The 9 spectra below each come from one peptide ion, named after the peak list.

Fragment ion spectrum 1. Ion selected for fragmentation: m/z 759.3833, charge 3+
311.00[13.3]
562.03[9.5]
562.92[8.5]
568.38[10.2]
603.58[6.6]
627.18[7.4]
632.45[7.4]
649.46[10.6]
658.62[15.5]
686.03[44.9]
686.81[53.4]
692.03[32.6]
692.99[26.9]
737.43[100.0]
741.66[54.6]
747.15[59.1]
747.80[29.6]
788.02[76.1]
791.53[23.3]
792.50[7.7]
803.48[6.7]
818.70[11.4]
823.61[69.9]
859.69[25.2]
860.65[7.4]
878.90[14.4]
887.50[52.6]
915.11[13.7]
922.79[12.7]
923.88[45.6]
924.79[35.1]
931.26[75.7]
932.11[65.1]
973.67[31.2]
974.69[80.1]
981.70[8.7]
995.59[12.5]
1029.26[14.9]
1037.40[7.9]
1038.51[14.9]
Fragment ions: 568.38 -> y11 2+; 632.45 -> y12 2+; 737.43 -> y14 2+; 788.02 -> y15 2+; 823.61 -> y16 2+; 887.50 -> y17 2+; 931.26 -> y18 2+; 974.69 -> y19 2+; 1038.51 -> y20 2+; 803.48 -> b8; 747.15 -> b14 2+; 311.00 -> b3-H2O; 995.59 -> b10-H2O
Proposed peptide: EAQSSQATPLQTNK(+8)PGSSEATK(+8)
Probability: 90%
Monoisotopic mass: 2275.1263 Da

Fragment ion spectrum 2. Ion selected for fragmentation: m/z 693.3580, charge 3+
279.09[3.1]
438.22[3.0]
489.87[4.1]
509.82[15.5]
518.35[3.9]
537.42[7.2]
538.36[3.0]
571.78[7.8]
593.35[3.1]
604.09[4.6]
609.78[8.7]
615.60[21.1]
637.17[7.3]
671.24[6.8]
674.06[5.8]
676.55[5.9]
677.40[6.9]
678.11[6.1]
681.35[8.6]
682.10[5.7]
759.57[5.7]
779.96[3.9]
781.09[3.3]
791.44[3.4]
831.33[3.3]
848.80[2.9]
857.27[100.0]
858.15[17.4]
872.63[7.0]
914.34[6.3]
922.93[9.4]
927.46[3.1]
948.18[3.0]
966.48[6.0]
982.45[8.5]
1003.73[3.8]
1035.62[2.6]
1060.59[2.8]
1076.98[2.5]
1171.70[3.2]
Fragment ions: 509.82 -> y9 2+; 779.96 -> y14 2+; 922.93 -> y17 2+; 615.60 -> y17 3+; 1060.59 -> b10; 857.27 -> y16 2+ or b16 2+
Proposed peptide: FSMPGFK(+8)AEGPEVDVNLPK(+8)
Probability: 85%
Monoisotopic mass: 2077.0525 Da

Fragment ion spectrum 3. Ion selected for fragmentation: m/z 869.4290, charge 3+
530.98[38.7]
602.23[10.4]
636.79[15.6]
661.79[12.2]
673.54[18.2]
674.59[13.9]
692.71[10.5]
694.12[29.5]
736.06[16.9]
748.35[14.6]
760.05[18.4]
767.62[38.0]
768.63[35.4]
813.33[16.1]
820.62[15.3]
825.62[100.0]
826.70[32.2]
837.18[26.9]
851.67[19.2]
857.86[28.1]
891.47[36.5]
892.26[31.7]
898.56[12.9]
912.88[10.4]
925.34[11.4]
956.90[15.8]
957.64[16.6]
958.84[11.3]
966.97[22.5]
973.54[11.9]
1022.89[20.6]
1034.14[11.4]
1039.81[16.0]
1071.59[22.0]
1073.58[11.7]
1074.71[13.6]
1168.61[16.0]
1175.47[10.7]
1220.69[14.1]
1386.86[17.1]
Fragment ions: 825.62 -> y7; 1071.59 -> y9; 1386.86 -> y12; 694.12 -> y12 2+; 767.62 -> y13 2+; 1022.89 -> y18 2+; 1073.58 -> b10; 1220.69 -> b11; 891.47 -> b16 2+; 820.62 -> a8; 826.70 -> y7 isotope
Proposed peptide: VR(+10)AEPTPSPQFPFADMPPPDTYK(+8)
Probability: 90%
Monoisotopic mass: 2605.2642 Da

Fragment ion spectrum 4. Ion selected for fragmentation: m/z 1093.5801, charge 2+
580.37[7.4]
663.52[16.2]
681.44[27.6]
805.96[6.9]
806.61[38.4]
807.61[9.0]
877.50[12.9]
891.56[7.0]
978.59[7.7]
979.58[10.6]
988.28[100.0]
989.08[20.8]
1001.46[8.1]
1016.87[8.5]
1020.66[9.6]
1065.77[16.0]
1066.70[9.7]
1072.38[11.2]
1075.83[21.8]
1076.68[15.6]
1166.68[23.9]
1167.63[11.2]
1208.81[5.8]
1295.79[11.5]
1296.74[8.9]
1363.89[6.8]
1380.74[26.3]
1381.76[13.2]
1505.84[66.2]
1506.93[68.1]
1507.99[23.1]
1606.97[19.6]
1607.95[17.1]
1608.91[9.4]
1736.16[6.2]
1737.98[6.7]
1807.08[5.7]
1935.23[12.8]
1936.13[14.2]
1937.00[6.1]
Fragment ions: 806.61 -> y8; 877.50 -> y9; 978.59 -> y10; 1065.77 -> y11; 1166.68 -> y12; 1295.79 -> y13; 1505.84 -> y15; 1606.97 -> y16; 1736.16 -> y17; 580.37 -> b6; 681.44 -> b7; 891.56 -> b9; 1020.66 -> b10; 1208.81 -> b12; 1380.74 -> b14; 1807.08 -> b18; 1935.23 -> b20; 663.52 -> b7-H2O; 1363.89 -> b14-NH3; 1016.87 -> b21 2+ or y21-H2O 2+; 807.61 -> y8 isotope; 1066.70 -> y11 isotope; 1167.63 -> y12 isotope; 1296.74 -> y13 isotope; 1381.76 -> b14 isotope; 1506.93 -> y15 isotope; 1607.95 -> y16 isotope; 1936.13 -> b20 isotope
Proposed peptide: K(+8)AAATETPIETSTAPSLEGAPK(+8)
Probability: 99%
Monoisotopic mass: 2185.1449 Da

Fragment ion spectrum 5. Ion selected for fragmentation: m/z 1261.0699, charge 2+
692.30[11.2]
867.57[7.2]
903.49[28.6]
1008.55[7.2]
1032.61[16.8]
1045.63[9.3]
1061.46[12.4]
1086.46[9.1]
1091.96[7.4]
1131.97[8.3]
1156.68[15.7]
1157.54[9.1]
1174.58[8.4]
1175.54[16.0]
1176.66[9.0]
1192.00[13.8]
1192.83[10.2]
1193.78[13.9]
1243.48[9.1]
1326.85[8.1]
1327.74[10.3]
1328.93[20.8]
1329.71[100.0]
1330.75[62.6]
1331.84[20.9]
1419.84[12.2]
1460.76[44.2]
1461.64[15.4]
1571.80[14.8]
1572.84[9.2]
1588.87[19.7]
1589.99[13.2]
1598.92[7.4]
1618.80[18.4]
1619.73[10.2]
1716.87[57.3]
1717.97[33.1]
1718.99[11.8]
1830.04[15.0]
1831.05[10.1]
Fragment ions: 903.49 -> y9; 1032.61 -> y10; 1329.71 -> y13; 1460.76 -> y14; 1588.87 -> y15; 1716.87 -> y17; 1830.04 -> y18; 692.30 -> b7; 1061.46 -> b11; 1618.80 -> b16; 1571.80 -> y15-NH3; 1174.58 -> b12-H2O; 1175.54 -> b12-NH3; 1176.66 -> b12-NH3 isotope; 1330.75 -> y13 isotope; 1461.64 -> y14 isotope; 1572.84 -> y15-NH3 isotope; 1589.99 -> y15 isotope; 1619.73 -> b16 isotope; 1717.97 -> y17 isotope; 1831.05 -> y18 isotope
Proposed peptide: MEGGSTEIGAQMPSLEGGLSTSDMK(+8)
Probability: 90%
Monoisotopic mass: 2520.1273 Da

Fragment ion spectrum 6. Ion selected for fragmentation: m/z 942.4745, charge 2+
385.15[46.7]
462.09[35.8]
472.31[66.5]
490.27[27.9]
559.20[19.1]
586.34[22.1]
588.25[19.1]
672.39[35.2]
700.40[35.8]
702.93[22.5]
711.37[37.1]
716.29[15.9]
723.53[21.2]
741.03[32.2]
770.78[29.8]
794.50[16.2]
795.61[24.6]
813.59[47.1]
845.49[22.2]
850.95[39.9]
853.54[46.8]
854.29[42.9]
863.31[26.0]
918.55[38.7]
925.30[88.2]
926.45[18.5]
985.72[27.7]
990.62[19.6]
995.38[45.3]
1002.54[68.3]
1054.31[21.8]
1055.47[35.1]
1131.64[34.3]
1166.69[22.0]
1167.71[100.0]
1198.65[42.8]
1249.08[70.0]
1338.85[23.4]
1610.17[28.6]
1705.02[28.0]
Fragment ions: 854.29 -> y6; 925.30 -> y7; 1054.31 -> y8; 1167.71 -> y9; 490.27 -> b4; 1131.64 -> b11; 472.31 -> b4-H2O; 586.34 -> b6-H2O; 700.40 -> b7-NH3; 926.45 -> y7 isotope
Proposed peptide: QFTIGGLLEATEYEFR(+10)
Probability: 90%
Monoisotopic mass: 1882.9340 Da

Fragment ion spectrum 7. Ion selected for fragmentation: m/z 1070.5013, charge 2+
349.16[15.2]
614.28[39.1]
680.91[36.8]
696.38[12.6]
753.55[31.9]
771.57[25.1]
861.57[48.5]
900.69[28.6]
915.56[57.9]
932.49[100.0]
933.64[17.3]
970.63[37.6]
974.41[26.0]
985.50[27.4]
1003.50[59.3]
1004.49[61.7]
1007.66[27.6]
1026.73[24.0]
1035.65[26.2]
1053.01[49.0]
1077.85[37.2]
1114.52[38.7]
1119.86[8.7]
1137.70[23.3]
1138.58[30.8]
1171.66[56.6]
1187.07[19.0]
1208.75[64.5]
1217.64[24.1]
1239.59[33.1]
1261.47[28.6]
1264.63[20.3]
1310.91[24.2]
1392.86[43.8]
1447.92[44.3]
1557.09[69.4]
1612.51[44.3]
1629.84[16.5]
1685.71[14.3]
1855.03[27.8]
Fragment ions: 861.57 -> y8; 932.49 -> y9; 1003.50 -> y10; 1392.86 -> y13; 1137.70 -> b10; 1208.75 -> b11; 696.38 -> y7-H2O; 985.50 -> y10-H2O; 933.64 -> y9 isotope
Proposed peptide: AAAEIYEEFLAAFEGSDGNK(+8)
Probability: 90%
Monoisotopic mass: 2138.9888 Da

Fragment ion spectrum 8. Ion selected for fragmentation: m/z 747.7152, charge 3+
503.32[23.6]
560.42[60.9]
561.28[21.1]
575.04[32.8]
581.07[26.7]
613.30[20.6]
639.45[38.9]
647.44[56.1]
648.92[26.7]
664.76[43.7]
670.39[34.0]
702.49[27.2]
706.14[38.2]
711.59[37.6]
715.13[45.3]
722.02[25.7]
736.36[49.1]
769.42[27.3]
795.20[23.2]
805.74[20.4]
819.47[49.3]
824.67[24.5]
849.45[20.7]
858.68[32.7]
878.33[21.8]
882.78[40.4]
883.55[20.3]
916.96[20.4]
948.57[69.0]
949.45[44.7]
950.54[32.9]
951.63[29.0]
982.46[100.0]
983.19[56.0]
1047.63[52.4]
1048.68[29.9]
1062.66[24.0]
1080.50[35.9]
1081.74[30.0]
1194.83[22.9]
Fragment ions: 819.47 -> y7; 948.57 -> y8; 1047.63 -> y9; 715.13 -> y13 2+; 858.68 -> y16 2+; 639.45 -> b6; 647.44 -> b13 2+; 1062.66 -> b11-H2O or y20-H2O 2+; 949.45 -> y8 isotope; 1048.68 -> y9 isotope
Proposed peptide: VPDVDISSPGINVEAPDIHMK(+8)
Probability: 90%
Monoisotopic mass: 2240.1238 Da

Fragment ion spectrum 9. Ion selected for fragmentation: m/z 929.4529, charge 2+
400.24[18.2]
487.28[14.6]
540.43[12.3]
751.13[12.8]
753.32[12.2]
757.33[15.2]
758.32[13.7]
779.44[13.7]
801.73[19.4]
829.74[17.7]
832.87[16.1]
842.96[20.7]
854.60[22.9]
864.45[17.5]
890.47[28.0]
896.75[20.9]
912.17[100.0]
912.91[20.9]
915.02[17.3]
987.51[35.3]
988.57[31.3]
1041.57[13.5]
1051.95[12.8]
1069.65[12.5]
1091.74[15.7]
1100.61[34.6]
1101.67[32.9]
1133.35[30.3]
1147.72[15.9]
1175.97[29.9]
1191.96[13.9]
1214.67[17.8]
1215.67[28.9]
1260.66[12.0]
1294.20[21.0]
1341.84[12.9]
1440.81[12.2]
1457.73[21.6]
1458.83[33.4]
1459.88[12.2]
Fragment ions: 400.24 -> y3; 757.33 -> y6; 987.51 -> y8; 1100.61 -> y9; 1214.67 -> y10; 1457.73 -> y12; 1458.83 -> b13; 1440.81 -> b13-H2O; 1459.88 -> b13 isotope
Proposed peptide: SSLLDQNLTEEEVNMK(+8)
Probability: 90%
Monoisotopic mass: 1856.8917 Da

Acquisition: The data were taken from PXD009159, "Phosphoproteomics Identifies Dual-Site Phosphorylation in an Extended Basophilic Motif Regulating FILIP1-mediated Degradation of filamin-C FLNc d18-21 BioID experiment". The origin of the sample is Mus musculus. Conditions of this sample: strain: C2; material: myotubes; treatment: electrical pulse stimulation 4 h; time: differentiation day 4; extract: streptavidin pull-down of biotinylated proteins; mixed conditions: BirA* control, BirA*-FLNc d18-21 with biotin, BirA*-FLNc d18-21 without biotin. The peptides result from digestion with trypsin. Spectra were acquired on LTQ Orbitrap Elite. The fragment scans are low resolution (about ±0.5 m/z).